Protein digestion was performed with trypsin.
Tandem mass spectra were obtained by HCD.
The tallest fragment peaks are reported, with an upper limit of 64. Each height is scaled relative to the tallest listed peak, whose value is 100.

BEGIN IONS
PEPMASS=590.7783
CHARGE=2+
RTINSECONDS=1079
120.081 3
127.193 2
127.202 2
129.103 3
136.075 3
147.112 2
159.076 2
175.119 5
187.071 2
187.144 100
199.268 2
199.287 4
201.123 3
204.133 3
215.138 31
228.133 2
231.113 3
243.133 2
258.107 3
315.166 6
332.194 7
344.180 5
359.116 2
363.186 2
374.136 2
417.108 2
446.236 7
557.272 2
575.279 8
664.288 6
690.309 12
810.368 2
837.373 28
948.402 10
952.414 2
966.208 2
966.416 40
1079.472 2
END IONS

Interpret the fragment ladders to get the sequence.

For the precursor at m/z 590.7783 in charge state 2+, the neutral mass is 1179.542 Da.

y series, read from the C-terminus, beginning at water plus a proton (19.018):
y1 147.112: +128.094 = K
y2 204.133: +57.021 = G
y3 332.194: +128.061 = Q
y4 446.236: +114.042 = N
y5 575.279: +129.043 = E
y6 690.309: +115.030 = D
y7 837.373: +147.064 = F
y8 966.416: +129.043 = E
From the final y ion to the whole peptide (MH+): 214.13 = a gap that may be L/I + T (this step gives no order)

b ladder as read from the N-terminus, with a proton (1.007) as the base:
b2 215.138: +214.131 = a gap that may be L/I + T (this step gives no order)
b3 344.180: +129.042 = E

Reading, N- to C-terminus: {214.131}EFDENQGK (unresolved stretches are given as masses).

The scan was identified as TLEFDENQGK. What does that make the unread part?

214.131 Da is TL, whose residues add up to 214.132.
Total: 1179.541 Da calculated, 1179.542 Da from the precursor.

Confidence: confident, 99%
Peak assignments:
mz,ion
120.081,imm. F
129.103,y1-H2O
147.112,y1
187.144,a2
204.133,y2
215.138,b2
243.133,internal-LE
315.166,y3-NH3
332.194,y3
344.180,b3
446.236,y4
557.272,y5-H2O
575.279,y5
690.309,y6
837.373,y7
948.402,y8-H2O
966.416,y8